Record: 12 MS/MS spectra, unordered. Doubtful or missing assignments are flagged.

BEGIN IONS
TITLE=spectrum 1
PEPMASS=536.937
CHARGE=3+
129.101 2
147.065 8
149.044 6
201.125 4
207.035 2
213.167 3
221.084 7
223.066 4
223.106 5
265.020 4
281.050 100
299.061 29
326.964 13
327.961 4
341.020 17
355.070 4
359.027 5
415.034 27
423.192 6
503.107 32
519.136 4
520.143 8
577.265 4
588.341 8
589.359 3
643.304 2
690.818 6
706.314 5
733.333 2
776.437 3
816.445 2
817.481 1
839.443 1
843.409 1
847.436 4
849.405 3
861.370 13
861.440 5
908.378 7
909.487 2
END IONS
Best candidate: GHVEPGESDLQTALR
Match confidence: fairly confident, 90%
PTMs: none
Intensity explained: 9%
Backbone bonds with an ion: 6 of 14
Protein match: Bis(5'-nucleosyl)-tetraphosphatase [asymmetrical] (NUDT2, P50584)
Identified fragments:
423.192,b4
577.265,b6
588.341,y5
706.314,b7
816.445,y7
908.378,b9

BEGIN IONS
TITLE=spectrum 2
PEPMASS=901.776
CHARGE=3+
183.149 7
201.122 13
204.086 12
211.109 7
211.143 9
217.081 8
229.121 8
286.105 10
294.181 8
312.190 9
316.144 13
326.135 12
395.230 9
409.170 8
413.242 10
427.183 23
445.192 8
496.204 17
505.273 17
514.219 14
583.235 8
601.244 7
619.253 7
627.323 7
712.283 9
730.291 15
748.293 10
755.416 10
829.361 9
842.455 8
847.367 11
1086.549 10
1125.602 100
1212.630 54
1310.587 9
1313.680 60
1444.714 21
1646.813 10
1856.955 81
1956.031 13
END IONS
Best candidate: EVDTSSEVPITTMTSPVSSHITATGR
Match confidence: confident, 99%
PTMs: none
Intensity explained: 85%
Backbone bonds with an ion: 14 of 25
Identified fragments:
183.149,int(PI-CO)
201.122,a2
211.109,b2-H2O
211.143,int(PI)
217.081,int(DT)
229.121,b2
294.181,int(PIT-H2O)
312.190,int(PIT)
326.135,b3-H2O
413.242,int(PITT)
427.183,b4-H2O
445.192,b4
505.273,y5
514.219,b5-H2O
601.244,b6-H2O
619.253,b6
730.291,b7-H2O
748.293,b7
755.416,y7
829.361,b8-H2O
842.455,y8
847.367,b8
1086.549,y21(2+)
1125.602,y11
1212.630,y12
1313.680,y13
1444.714,y14
1646.813,y16
1856.955,y18
1956.031,y19

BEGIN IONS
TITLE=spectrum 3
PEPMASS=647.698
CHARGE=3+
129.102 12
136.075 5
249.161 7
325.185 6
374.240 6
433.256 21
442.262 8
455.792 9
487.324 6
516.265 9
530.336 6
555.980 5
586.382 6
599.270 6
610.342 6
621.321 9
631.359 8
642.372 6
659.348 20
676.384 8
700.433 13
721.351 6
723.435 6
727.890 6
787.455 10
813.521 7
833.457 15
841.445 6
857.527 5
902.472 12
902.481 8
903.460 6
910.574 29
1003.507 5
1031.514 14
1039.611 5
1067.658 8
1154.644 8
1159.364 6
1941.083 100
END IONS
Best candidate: KADVIPVHYYLISPPTK
Match confidence: tentative, 60%
Identified fragments:
129.102,y1-H2O
136.075,immonium Y
442.262,y4
642.372,y6
723.435,b7
1941.083,prec

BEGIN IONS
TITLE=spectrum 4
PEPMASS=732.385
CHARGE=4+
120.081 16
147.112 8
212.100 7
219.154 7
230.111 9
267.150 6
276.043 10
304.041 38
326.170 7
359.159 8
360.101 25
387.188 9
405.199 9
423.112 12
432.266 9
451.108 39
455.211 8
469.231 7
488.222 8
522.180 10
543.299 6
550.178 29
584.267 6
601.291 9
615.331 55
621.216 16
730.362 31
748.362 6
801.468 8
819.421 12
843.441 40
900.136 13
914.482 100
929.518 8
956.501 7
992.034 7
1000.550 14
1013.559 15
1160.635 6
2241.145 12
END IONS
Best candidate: TQELTIEEALQEHSRPFSVEGLTLAK
Match confidence: tentative, 60%
Identified fragments:
120.081,immonium F
147.112,y1
212.100,b2-H2O
230.111,b2
359.159,b3
455.211,b4-NH3
956.501,y17(2+)
992.034,y18(2+)
2241.145,y20

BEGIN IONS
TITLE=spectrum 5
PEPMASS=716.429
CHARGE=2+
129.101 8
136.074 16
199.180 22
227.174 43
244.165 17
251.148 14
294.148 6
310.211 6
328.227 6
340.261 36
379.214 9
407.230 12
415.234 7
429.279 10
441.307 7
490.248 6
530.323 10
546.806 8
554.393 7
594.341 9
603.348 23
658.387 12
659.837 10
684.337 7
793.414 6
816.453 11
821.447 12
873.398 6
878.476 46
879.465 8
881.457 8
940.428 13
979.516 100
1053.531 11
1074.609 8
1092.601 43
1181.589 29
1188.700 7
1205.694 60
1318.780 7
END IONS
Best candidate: IILLTGYQTGKPK
Match confidence: confident, 99%
PTMs: none
Intensity explained: 75%
Backbone bonds with an ion: 10 of 12
Identified fragments:
129.101,y1-H2O
136.074,immonium Y
199.180,a2
227.174,b2
244.165,y2
340.261,b3
429.279,y4
441.307,int(ILLT)
530.323,y5
546.806,y10(2+)
554.393,b5
594.341,y11-H2O(2+)
603.348,y11(2+)
658.387,y6
821.447,y7
878.476,y8
979.516,y9
1074.609,y10-H2O
1092.601,y10
1188.700,b11
1205.694,y11
1318.780,y12

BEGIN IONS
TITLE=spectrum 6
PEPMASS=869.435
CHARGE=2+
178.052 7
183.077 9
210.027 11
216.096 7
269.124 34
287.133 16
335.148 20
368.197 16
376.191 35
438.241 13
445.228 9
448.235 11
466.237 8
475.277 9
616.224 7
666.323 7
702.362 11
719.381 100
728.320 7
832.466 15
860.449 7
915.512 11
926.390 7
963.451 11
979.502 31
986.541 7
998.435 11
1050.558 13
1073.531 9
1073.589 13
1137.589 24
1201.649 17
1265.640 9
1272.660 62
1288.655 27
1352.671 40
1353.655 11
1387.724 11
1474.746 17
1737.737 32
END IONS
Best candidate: AQSVSQSAM(ox)LPFVSNR
Match confidence: confident, 99%
PTMs: oxidation on M9
Intensity explained: 56%
Backbone bonds with an ion: 9 of 15
Identified fragments:
183.077,b2-NH3
216.096,int(QS)
269.124,b3-H2O
287.133,b3
368.197,b4-H2O
376.191,y3
702.362,y6-NH3
719.381,y6
832.466,y7
979.502,y8
986.541,y9-CH4SO
1050.558,y9
1137.589,y10
1265.640,y11
1288.655,y12-CH4SO
1352.671,y12
1387.724,y13-CH4SO

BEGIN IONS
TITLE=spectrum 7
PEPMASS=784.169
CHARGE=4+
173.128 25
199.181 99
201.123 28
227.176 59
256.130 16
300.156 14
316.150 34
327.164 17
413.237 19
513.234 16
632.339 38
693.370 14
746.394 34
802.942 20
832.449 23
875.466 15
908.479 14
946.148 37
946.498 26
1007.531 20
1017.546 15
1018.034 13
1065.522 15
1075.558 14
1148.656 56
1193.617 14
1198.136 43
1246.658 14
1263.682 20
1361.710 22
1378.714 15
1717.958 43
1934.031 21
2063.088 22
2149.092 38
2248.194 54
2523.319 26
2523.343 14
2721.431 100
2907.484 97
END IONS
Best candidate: LLADPTGAFGKETDLLLDDSLVSLFGNRR
Match confidence: confident, 99%
PTMs: none
Intensity explained: 84%
Backbone bonds with an ion: 16 of 28
Protein match: Peroxiredoxin-5 (PRDX5, A0A8D0VPF4)
Identified fragments:
173.128,int(SL-CO)
199.181,a2
201.123,int(SL)
227.176,b2
256.130,int(PTG)
300.156,int(LAD)
316.150,int(DSL)
327.164,int(PTGA)
413.237,b4
632.339,y11(2+)
746.394,y13(2+)
802.942,y14(2+)
832.449,y7-NH3
875.466,y24(3+)
908.479,y16-NH3(2+)
946.148,y26(3+)
1007.531,y28(3+)
1148.656,y10
1198.136,y21(2+)
1246.658,y11-NH3
1263.682,y11
1378.714,y12
1717.958,y15
1934.031,y17
2063.088,y18
2248.194,y20
2523.319,y23
2721.431,y25
2907.484,y27

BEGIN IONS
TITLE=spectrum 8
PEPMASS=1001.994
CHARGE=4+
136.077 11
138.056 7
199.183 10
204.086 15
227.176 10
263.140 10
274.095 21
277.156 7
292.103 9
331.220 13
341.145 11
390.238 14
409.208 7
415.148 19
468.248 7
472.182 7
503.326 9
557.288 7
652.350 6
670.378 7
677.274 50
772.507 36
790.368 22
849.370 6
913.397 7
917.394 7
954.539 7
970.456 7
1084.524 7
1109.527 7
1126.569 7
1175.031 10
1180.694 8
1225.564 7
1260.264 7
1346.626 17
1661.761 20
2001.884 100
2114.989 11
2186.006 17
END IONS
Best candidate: LIYLLRPPVDSNSSTYAIPAGDMIC(cam)MPVPEEEDRR
Match confidence: fairly confident, 90%
PTMs: carbamidomethylation on C25
Intensity explained: 60%
Backbone bonds with an ion: 15 of 34
Identified fragments:
136.077,immonium Y
199.183,a2
227.176,b2
277.156,int(IY)
331.220,y2
341.145,int(PAGD)
390.238,b3
409.208,int(PPVD)
503.326,b4
557.288,y4-H2O
772.507,b6
913.397,y24(3+)
917.394,y15(2+)
1109.527,y9-NH3
1126.569,y9
1175.031,y20(2+)
1180.694,b10
1225.564,y21(2+)
1260.264,y33(3+)
1661.761,y13
2001.884,y17
2114.989,y18
2186.006,y19

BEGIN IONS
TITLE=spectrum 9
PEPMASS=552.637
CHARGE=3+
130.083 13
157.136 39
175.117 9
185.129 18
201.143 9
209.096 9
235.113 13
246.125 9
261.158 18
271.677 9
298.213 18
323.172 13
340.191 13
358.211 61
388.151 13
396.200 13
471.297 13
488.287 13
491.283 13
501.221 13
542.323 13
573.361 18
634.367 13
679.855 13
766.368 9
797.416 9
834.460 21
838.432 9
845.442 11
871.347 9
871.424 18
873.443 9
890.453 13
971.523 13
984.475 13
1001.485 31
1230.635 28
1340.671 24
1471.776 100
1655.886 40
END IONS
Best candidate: ALLQC(cam)VHSIYIPNK
Match confidence: confident, 99%
PTMs: carbamidomethylation on C5
Intensity explained: 51%
Backbone bonds with an ion: 9 of 13
Identified fragments:
157.136,a2
185.129,b2
261.158,y2
298.213,b3
358.211,y3
471.297,y4
634.367,y5
679.855,y11(2+)
834.460,y7
971.523,y8
1230.635,y10
1340.671,y11-H2O
1471.776,y12

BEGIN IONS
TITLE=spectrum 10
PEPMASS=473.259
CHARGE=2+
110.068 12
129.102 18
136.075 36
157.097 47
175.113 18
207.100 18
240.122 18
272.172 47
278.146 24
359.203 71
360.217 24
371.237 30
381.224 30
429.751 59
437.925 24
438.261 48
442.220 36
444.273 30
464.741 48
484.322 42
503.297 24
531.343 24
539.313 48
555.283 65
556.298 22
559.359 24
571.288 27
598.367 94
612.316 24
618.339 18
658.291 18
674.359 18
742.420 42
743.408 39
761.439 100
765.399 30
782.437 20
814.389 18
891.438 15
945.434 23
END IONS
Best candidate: SPYNLVPR
Match confidence: confident, 99%
PTMs: none
Intensity explained: 40%
Backbone bonds with an ion: 6 of 7
Identified fragments:
136.075,immonium Y
157.097,a2
272.172,y2
371.237,y3
381.224,y6(2+)
429.751,y7(2+)
464.741,prec-NH3(2+)
484.322,y4
598.367,y5
674.359,b6
761.439,y6

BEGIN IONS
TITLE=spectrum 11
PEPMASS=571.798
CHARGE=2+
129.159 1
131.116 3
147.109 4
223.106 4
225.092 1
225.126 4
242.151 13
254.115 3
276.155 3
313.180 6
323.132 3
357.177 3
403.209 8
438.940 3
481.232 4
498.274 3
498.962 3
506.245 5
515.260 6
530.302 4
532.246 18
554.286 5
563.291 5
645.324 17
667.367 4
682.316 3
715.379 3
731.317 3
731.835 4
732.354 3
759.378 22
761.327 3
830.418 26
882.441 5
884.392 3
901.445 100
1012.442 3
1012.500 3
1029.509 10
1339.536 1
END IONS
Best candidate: IQAANIENNR
Match confidence: confident, 99%
PTMs: none
Intensity explained: 77%
Backbone bonds with an ion: 7 of 9
Identified fragments:
225.126,b2-NH3
242.151,b2
357.177,int(NIE)
403.209,y3
481.232,b5-NH3
498.274,b5
506.245,y9-H2O(2+)
515.260,y9(2+)
532.246,y4
563.291,prec-NH3(2+)
645.324,y5
759.378,y6
830.418,y7
901.445,y8
1012.500,y9-NH3
1029.509,y9

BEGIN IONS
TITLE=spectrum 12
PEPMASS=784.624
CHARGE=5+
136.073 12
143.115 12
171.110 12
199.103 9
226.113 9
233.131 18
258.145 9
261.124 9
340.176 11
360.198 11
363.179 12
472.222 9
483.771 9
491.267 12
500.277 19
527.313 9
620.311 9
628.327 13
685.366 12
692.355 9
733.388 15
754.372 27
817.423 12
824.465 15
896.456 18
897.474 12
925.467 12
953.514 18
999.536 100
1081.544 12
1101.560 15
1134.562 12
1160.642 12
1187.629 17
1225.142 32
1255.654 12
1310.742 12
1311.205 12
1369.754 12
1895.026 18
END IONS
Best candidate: AGPHKEIYPYVIQELRPTLNELGISTPEELGLDKV
Match confidence: fairly confident, 90%
PTMs: none
Intensity explained: 51%
Backbone bonds with an ion: 11 of 34
Protein match: Cytochrome c oxidase subunit 5A, mitochondrial (COX5A, A0A4X1TPC0)
Identified fragments:
136.073,immonium Y
258.145,int(KE)
261.124,int(YP)
363.179,b4
491.267,b5
500.277,y9(2+)
620.311,b6
628.327,b11(2+)
733.388,b7
896.456,b8
999.536,y9
1160.642,b20(2+)
1187.629,y11
1225.142,b21(2+)
1255.654,b11
1895.026,b16

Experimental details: Species of origin: Sus scrofa domesticus. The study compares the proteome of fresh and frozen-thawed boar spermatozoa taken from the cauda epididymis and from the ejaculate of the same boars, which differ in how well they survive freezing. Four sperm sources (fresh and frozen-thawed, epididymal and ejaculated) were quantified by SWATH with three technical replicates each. Recorded for this sample: material: spermatozoa. The digesting enzyme was trypsin. Data were collected on TripleTOF 5600.